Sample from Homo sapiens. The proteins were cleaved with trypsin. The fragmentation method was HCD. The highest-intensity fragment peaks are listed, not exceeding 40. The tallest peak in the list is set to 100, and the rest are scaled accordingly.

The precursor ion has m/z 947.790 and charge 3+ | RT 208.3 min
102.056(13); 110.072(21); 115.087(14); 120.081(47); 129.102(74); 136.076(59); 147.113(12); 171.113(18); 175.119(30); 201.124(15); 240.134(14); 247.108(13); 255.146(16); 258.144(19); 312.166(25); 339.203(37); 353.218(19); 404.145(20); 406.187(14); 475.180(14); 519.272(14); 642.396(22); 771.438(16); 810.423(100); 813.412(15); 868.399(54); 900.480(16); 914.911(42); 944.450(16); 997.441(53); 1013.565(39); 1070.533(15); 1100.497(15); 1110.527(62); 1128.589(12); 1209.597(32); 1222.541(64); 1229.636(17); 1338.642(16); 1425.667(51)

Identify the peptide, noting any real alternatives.
[Gln->pyro-Glu]-QYEAARLEYDAYRTDLEELSLGPR (0.90)

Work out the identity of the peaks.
{"imm(E)": 102.056, "imm(Y)": 136.076, "int. LG": 171.113, "y1": 175.119, "int. LS": 201.124, "int. SLG-H2O": 240.134, "a2": 247.108, "y2-NH3": 255.146, "int. SLG": 258.144, "y3-NH3": 312.166, "b3": 404.145, "b4": 475.180, "y6": 642.396, "y7": 771.438, "y14 2+": 810.423, "y21 3+": 813.412, "y8": 900.480, "b15 2+": 914.911, "b8": 944.450, "y9": 1013.565, "y18 2+": 1070.533, "b18 2+": 1100.497, "y10": 1128.589, "b10": 1222.541, "y11": 1229.636}